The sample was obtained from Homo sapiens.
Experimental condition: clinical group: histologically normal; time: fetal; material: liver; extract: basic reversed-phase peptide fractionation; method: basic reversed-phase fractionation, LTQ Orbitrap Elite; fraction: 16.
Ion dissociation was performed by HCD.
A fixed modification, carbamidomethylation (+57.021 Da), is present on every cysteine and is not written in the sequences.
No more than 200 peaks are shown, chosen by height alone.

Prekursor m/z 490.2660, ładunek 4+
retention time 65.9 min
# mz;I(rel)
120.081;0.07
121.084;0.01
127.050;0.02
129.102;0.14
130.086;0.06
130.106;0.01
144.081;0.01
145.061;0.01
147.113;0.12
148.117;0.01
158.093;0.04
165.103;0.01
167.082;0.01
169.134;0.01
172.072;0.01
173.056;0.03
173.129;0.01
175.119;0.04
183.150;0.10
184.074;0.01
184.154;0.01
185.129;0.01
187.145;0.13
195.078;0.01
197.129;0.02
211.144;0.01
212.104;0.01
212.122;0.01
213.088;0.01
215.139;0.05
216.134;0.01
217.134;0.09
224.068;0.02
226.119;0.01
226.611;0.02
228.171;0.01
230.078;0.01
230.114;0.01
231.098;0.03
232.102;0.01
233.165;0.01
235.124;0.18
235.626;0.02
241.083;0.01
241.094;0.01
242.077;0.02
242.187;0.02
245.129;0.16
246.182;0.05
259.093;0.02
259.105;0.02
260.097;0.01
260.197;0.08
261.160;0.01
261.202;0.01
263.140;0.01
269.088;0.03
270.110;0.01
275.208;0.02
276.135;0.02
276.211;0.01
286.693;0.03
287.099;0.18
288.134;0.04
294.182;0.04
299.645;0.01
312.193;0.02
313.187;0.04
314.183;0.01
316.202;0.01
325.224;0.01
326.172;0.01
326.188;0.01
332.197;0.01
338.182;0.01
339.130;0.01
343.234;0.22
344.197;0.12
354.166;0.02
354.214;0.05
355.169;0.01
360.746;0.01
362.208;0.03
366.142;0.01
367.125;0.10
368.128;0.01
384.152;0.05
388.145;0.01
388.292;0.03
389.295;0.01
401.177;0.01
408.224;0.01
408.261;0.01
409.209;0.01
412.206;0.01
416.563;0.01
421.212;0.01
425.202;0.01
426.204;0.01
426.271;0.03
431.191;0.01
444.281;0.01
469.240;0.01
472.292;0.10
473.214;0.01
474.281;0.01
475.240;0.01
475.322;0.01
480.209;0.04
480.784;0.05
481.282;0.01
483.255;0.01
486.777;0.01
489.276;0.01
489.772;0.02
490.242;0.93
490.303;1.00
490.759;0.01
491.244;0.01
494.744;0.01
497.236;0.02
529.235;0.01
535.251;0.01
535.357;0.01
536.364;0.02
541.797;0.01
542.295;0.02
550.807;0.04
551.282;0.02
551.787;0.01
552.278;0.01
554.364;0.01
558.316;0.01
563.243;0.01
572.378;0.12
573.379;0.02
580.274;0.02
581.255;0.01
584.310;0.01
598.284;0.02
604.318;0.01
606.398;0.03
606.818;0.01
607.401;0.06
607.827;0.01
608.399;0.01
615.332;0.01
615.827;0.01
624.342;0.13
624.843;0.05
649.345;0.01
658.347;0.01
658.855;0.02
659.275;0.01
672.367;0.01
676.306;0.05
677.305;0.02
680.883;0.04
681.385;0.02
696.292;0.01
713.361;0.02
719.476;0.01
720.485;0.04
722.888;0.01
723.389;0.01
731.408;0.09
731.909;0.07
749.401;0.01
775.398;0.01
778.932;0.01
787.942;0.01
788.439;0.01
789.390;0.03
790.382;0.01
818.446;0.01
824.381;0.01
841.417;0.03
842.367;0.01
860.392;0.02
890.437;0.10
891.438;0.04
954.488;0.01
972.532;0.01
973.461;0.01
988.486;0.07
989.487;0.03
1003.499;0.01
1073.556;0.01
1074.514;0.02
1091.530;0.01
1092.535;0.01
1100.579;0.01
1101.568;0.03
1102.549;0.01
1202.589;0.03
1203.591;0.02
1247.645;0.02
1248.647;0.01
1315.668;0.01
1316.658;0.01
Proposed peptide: N[Deamidated]GNPITIFQERDPSKIK (good)
PTMs: deamidation on N1
Formula: C86H140N24O28
Theoretical neutral mass: 1957.0269 Da
Bonds covered: 13 of 16
Organism: Homo sapiens
Precursor neutral mass: 1957.035 Da
Peak annotations: 147.11 y1+ +K, 260.20 y2+ +I, 388.29 y3+ +K, 475.32 y4+ +S, 572.38 y5+ +P, 286.69 y5++, 486.78 y8++ +ERD, 550.81 y9++ +Q, 624.34 y10++ +F, 416.56 y10+++, 680.88 y11++ +I, 731.41 y12++ +T, 787.94 y13++ +I, 173.06 b2+ +N[Deamidated]G, 287.10 b3+ +N, 384.15 b4+ +P, 497.24 b5+ +I, 598.28 b6+ +T, 129.10 y1-H2O+, 130.09 y1-NH3+, 242.19 y2-H2O+, 554.36 y5-H2O+, 541.80 y9-H2O++, 542.30 y9-NH3++, 615.33 y10-H2O++, 615.83 y10-NH3++, 672.37 y11-NH3++, 722.89 y12-NH3++, 269.09 b3-H2O+, 366.14 b4-H2O+, 367.13 b4-NH3+, 480.21 b5-NH3+, 580.27 b6-H2O+, 581.26 b6-NH3+, 841.42 b8-NH3+, 145.06 a2+, 259.11 a3+, 469.24 a5+, 294.18 internal-PIT-H2O, 312.19 internal-PIT, 313.19 internal-PSK, 344.20 internal-TIF-H2O, 362.21 internal-TIF, 401.18 internal-ERD, 426.27 internal-PSKI, 529.24 internal-QERD, 120.08 Imm-F, 121.08 Imm-F iso1, 130.11 y1-H2O+ iso1, 148.12 y1+ iso1, 261.20 y2+ iso1, 368.13 b4-NH3+ iso1, 389.30 y3+ iso1, 573.38 y5+ iso1, 624.84 y10++ iso1, 681.39 y11++ iso1, 723.39 y12-NH3++ iso1, 731.91 y12++ iso1, 788.44 y13++ iso1